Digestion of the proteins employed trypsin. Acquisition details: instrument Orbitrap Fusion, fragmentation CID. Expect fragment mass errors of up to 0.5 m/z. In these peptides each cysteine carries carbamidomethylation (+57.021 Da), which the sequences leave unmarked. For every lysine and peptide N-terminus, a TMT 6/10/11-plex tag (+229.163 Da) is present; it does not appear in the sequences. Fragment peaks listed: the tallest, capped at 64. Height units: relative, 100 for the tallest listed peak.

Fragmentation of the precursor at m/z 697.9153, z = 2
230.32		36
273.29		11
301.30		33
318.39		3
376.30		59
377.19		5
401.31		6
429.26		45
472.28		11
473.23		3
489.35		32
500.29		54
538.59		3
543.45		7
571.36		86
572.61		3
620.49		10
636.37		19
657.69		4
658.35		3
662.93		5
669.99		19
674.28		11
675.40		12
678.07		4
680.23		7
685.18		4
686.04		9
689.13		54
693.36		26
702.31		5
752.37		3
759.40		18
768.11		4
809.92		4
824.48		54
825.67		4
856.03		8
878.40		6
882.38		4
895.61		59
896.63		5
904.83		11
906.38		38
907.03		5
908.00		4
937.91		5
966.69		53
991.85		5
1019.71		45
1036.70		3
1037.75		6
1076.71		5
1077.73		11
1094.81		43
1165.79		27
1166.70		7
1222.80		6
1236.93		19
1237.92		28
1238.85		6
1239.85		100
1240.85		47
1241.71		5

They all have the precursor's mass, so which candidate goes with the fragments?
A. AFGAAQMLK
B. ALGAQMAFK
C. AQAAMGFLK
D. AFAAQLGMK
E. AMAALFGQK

Option: C; peptide: AQAAMGFLK. Count of matched b and y ions: 7 for A, 5 for B, 16 for C, 4 for D and 4 for E.

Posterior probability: 0.99
Peak identities:
| m/z | ion |
|---|---|
| 273.29 | a(1) |
| 301.30 | b(1) |
| 376.30 | y(1) |
| 377.19 | y(1) iso1 |
| 401.31 | a(2) |
| 429.26 | b(2) |
| 472.28 | a(3) or y(2)-17 |
| 489.35 | y(2) |
| 500.29 | b(3) |
| 571.36 | b(4) |
| 636.37 | y(3) |
| 675.40 | y(4)-18 |
| 689.13 | parent-18^2 |
| 693.36 | y(4) |
| 702.31 | b(5) |
| 759.40 | b(6) |
| 824.48 | y(5) |
| 825.67 | y(5) iso1 |
| 895.61 | y(6) |
| 896.63 | y(6) iso1 |
| 906.38 | b(7) |
| 966.69 | y(7) |
| 1019.71 | b(8) |
| 1077.73 | y(8)-17 |
| 1094.81 | y(8) |